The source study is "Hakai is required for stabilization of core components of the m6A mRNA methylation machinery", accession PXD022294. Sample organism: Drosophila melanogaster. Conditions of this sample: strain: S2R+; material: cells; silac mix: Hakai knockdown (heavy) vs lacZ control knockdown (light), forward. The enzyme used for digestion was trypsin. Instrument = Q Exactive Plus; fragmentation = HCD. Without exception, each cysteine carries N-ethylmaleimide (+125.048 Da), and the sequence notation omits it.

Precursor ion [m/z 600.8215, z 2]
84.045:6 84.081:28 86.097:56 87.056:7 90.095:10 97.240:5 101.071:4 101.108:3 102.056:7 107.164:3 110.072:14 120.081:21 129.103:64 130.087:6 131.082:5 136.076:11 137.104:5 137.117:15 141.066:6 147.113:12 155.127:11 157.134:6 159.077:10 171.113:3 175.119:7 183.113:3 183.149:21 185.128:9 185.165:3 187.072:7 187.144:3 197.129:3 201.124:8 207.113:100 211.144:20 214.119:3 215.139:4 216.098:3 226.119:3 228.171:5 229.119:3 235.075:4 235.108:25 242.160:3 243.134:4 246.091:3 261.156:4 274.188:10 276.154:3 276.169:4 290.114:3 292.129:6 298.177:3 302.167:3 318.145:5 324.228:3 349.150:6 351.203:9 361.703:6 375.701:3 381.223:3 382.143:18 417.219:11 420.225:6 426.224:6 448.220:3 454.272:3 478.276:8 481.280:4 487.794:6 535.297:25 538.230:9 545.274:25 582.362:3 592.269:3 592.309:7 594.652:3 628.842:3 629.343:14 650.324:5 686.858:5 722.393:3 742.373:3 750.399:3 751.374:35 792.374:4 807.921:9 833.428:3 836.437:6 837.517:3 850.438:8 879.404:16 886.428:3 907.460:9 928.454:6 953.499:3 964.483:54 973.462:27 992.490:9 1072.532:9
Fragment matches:
mz,ion
147.113,y1 +K
351.203,y3 +GF
742.373,y6 +IYD
886.428,y8 +SG
973.462,y9 +S
1072.532,y10 +V
228.171,b2 +KV
850.438,b8
907.460,b9 +G
129.103,y1-H2O
130.087,y1-NH3
276.169,y2-H2O
448.220,y4-H2O
211.144,b2-NH3
298.177,b3-NH3
101.108,a1
592.309,precursor-NH3 2+
84.081,Imm-K-NH3
86.097,Imm-L/I
120.081,Imm-F
136.076,Imm-Y
Proposed sequence: KVSSGIYDGFK (90%)
Modified residues: none | Formula: C55H85N13O17 | Monoisotopic mass: 1199.6186 Da | Precursor mass error: +8.2 ppm | Intensity explained: 31% | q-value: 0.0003 | Protein match: JIL-1 anchoring and stabilizing protein, isoform A (Jasper, Q9VAA9) | Position in protein: 403-413 | Taxon: Drosophila melanogaster | Order not fixed by the main ion series: S4-G5, I6-D8